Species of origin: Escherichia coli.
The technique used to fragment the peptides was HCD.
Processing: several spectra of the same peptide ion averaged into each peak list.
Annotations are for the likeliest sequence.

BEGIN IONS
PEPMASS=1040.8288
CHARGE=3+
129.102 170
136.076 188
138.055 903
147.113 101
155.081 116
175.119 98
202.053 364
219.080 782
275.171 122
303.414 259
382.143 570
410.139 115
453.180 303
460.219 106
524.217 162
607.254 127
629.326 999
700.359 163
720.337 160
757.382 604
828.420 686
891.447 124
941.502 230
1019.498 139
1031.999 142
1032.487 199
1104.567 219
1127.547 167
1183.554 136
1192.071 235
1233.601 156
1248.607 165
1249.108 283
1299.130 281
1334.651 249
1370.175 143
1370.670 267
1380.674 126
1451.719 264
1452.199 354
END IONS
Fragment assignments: 129.102 is y1-H2O, 136.076 is imm. Y, 147.113 is y1, 155.081 is b2-CH4SO, 219.080 is b2, 275.171 is y2, 382.143 is b3, 453.180 is b4, 460.219 is b5-CH4SO, 524.217 is b5, 607.254 is b6-H2O, 629.326 is y5, 700.359 is y6, 720.337 is b7-H2O, 757.382 is y7, 828.420 is y8, 941.502 is y9, 1019.498 is y18^2, 1104.567 is y10, 1127.547 is y20^2, 1183.554 is y21-NH3^2, 1192.071 is y21^2, 1233.601 is y11, 1248.607 is y22^2, 1249.108 is y22^2 isotope, 1299.130 is y23^2, 1334.651 is y24^2, 1370.175 is y25^2, 1370.670 is y25^2 isotope, 1380.674 is y12, 1451.719 is y13
Candidates, best first:
#1 AM[Oxidation]YAATIESELDTEKAFEYIAGAPQEQK (prob. 0.99)
Modified residues: oxidation on M2 | Elemental formula: C137H210N32O49S | Theoretical neutral mass: 3119.4645 Da | Matched intensity: 77%